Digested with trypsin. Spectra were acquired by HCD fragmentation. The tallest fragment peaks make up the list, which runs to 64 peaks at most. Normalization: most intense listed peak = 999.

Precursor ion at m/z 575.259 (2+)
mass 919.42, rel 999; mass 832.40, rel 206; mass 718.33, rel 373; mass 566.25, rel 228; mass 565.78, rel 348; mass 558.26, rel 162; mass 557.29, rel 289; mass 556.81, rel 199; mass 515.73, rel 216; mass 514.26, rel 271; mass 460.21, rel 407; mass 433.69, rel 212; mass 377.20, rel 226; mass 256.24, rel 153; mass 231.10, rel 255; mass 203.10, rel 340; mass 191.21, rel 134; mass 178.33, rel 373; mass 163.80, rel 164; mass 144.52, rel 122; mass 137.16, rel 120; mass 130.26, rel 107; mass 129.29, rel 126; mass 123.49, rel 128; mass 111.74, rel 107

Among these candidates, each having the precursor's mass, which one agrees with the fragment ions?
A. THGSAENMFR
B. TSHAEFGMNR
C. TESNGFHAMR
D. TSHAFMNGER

The answer is C. How many b and y ions does each candidate match? 0 for A, 0 for B, 5 for C and 0 for D.

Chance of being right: 0.99
What each peak is:
203.10,a2
231.10,b2
377.20,y3
460.21,y8(2+)
514.26,y4
515.73,y9-H2O(2+)
566.25,parent-H2O(2+)
919.42,y8